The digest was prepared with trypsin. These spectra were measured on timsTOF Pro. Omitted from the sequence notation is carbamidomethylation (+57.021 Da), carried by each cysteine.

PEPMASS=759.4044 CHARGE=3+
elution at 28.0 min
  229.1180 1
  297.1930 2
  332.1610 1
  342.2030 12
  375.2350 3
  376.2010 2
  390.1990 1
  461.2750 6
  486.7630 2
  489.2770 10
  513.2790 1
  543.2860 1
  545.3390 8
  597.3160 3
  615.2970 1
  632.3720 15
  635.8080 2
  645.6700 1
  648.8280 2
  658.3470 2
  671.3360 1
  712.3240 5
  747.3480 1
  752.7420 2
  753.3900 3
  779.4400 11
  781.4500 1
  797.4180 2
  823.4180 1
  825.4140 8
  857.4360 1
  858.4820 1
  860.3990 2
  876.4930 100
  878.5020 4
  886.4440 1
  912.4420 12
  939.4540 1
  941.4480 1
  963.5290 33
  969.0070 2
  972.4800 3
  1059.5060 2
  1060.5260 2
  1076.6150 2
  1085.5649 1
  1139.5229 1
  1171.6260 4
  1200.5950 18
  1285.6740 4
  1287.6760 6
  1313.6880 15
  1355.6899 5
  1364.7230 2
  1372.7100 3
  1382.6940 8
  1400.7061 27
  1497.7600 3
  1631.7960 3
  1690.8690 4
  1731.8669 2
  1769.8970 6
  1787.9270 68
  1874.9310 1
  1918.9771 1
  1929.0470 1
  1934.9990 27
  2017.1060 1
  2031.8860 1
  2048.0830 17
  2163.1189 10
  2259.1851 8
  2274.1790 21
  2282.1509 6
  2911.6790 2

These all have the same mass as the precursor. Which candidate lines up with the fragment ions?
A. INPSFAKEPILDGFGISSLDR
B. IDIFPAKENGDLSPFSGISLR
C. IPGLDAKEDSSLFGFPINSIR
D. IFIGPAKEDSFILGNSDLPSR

IDIFPAKENGDLSPFSGISLR, labeled B. Matched b and y ions per candidate: 1 for A, 22 for B, 4 for C and 1 for D.

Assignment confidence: 99%
Labelled peaks:
375.24: y(3)
545.34: y(5)
632.37: y(6)
779.44: y(7)
876.49: y(8)
963.53: y(9)
1076.62: y(10)
1690.87: y(16)
1787.93: y(17)
1935.00: y(18)
645.67: y(18) 3+
2048.08: y(19)
2163.12: y(20)
229.12: b(2)
342.20: b(3)
489.28: b(4)
1085.56: b(10)
543.29: b(10) 2+
1200.60: b(11)
1313.69: b(12)
1400.71: b(13)
1497.76: b(14)
1731.87: b(16)
858.48: y(8)-H2O
1769.90: y(17)-H2O
648.83: b(12)-NH3 2+
1382.69: b(13)-H2O
857.44: b(16)-H2O 2+
886.44: b(17)-NH3 2+
461.28: a(4)
1285.67: a(12)
1372.71: a(13)
753.39: parent-H2O 3+
297.19: int. PAK
332.16: int. SPF